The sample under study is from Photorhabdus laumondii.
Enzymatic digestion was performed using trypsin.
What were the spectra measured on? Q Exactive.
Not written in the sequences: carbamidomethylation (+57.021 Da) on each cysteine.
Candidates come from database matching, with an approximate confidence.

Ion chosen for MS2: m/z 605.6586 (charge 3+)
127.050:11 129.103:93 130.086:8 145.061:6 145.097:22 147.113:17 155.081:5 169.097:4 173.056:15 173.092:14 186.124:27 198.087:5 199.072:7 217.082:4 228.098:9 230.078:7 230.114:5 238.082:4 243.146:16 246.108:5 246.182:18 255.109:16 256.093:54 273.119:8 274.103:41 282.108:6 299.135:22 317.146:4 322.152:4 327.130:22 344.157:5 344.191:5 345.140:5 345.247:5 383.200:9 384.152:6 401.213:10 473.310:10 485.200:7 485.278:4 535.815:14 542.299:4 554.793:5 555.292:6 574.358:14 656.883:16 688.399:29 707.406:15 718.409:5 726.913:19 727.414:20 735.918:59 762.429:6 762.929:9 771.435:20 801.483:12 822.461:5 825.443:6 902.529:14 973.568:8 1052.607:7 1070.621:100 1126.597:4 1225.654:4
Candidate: GDTAGTGGKPATLNTGAVVK
Match confidence: 0.99
Modified residues: none
Calculated monoisotopic mass: 1813.9534 Da
Error: +0.3 ppm
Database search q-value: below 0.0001
Measured neutral mass: 1813.954 Da
Residues whose order the peaks leave open: G1-D2, G7-K9, G16-A17
Assigned peaks:
y1+ +K	147.11
y2+ +V	246.18
y3+ +V	345.25
y5+ +GA	473.31
y6+ +T	574.36
y7+ +N	688.40
y8+ +L	801.48
y9+ +T	902.53
y10+ +A	973.57
y11+ +P	1070.62
y11++	535.82
y14++ +GGK	656.88
y15++ +T	707.41
y16++ +G	735.92
y17++ +A	771.44
b2+ +GD	173.06
b3+ +T	274.10
b4+ +A	345.14
y1-H2O+	129.10
y1-NH3+	130.09
y11-H2O+	1052.61
y16-H2O++	726.91
y17-H2O++	762.43
y17-NH3++	762.93
b3-H2O+	256.09
b4-H2O+	327.13
b5-H2O+	384.15
b6-H2O+	485.20
a2+	145.06
a3+	246.11
a4+	317.15
int. TA-CO	145.10
int. TA-H2O	155.08
int. PA	169.10
int. TA	173.09
int. GK	186.12
int. DT-H2O	199.07
int. DT	217.08
int. TAG	230.11
int. GGK	243.15
int. NTG-H2O	255.11
int. NTG	273.12
int. NTGA	344.16
int. TGGK	344.19
y16-H2O++ 13C	727.41